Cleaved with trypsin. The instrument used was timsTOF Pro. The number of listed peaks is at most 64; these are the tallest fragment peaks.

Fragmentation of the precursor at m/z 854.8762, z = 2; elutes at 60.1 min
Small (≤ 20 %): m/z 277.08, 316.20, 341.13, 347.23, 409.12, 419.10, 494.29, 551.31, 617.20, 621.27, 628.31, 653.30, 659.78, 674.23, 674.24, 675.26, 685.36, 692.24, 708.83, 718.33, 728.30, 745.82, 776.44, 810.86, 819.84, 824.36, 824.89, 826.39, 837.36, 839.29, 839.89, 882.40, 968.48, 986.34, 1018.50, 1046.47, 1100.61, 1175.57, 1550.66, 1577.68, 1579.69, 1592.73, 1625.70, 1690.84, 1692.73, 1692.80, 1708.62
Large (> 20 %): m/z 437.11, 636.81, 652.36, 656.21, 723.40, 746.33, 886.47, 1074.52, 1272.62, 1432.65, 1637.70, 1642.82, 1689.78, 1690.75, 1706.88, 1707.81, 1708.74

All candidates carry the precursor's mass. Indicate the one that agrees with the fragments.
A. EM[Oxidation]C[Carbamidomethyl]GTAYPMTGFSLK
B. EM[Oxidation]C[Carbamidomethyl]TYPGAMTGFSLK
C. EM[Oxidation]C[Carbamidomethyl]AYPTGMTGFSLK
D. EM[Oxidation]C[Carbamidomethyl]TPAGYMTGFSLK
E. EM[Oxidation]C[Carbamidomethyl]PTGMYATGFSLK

Which one? E, EM[Oxidation]C[Carbamidomethyl]PTGMYATGFSLK.

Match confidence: firm, 99%
Annotated peaks:
347.23 → y3
419.10 → b3-H2O
437.11 → b3
494.29 → y4
551.31 → y5
617.20 → b5-H2O
636.81 → y12^2+
652.36 → y6
674.23 → b6-H2O
692.24 → b6
723.40 → y7
886.47 → y8
986.34 → b8
1074.52 → y10
1175.57 → y11
1272.62 → y12
1432.65 → y13
1579.69 → y14